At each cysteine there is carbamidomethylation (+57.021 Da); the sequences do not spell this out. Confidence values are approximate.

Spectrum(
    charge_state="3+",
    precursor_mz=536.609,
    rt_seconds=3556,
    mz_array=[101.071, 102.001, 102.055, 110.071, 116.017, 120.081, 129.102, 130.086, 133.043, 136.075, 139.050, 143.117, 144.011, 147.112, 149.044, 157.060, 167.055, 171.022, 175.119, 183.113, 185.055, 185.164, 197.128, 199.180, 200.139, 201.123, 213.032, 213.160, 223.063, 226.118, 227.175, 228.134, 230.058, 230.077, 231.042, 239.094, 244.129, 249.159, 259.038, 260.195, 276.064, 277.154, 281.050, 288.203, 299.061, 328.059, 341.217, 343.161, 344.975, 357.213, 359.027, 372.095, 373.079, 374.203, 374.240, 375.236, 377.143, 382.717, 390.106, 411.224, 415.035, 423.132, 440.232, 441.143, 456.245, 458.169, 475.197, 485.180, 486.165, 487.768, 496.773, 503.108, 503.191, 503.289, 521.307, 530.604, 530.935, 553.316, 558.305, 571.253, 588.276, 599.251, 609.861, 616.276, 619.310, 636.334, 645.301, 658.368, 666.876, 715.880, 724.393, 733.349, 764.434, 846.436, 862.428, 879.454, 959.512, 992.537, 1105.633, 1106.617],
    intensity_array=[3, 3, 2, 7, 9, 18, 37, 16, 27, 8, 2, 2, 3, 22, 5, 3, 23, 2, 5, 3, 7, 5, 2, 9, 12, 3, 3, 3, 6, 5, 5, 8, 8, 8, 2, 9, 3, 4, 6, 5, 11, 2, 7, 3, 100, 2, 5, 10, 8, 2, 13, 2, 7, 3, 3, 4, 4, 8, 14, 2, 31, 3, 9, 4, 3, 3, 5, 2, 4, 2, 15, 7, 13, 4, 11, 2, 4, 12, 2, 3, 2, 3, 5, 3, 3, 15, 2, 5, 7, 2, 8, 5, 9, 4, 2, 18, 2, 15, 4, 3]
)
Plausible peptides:
* CDNLLLDKDFNIK | very strong
PTMs: only the fixed ones
Formula: C70H114N18O23S
Cleavages seen: 12 of 12
From protein: Testis-specific serine/threonine-protein kinase 1 (TSSK1B, Q9BXA7)
Location: 139-151
Residues the ladder does not order: none
Peak labels:
* 120.081 = imm. F
* 129.102 = y1-18
* 130.086 = y1-17
* 133.043 = a1
* 147.112 = y1
* 260.195 = y2
* 276.064 = b2
* 341.217 = internal NLL
* 343.161 = internal DNL
* 357.213 = y3-17
* 372.095 = b3-18
* 373.079 = b3-17
* 374.203 = y6-17(2+)
* 374.240 = y3
* 377.143 = internal DFN
* 382.717 = y6(2+)
* 390.106 = b3
* 440.232 = y7(2+)
* 456.245 = internal DNLL
* 475.197 = a4
* 485.180 = b4-18
* 486.165 = b4-17
* 487.768 = y8-18(2+)
* 496.773 = y8(2+)
* 503.191 = b4
* 521.307 = y4
* 530.604 = precursor-18(3+)
* 530.935 = precursor-17(3+)
* 553.316 = y9(2+)
* 588.276 = a5
* 599.251 = b5-17
* 609.861 = y10(2+)
* 616.276 = b5
* 619.310 = y5-17
* 636.334 = y5
* 658.368 = y11-17(2+)
* 666.876 = y11(2+)
* 715.880 = y12-17(2+)
* 724.393 = y12(2+)
* 764.434 = y6
* 862.428 = y7-17
* 879.454 = y7
* 992.537 = y8
* 1105.633 = y9

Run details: Sample origin: Homo sapiens. The sample: material: ejaculated spermatozoa. Proteins were proteolysed with trypsin. Fragmentation: HCD.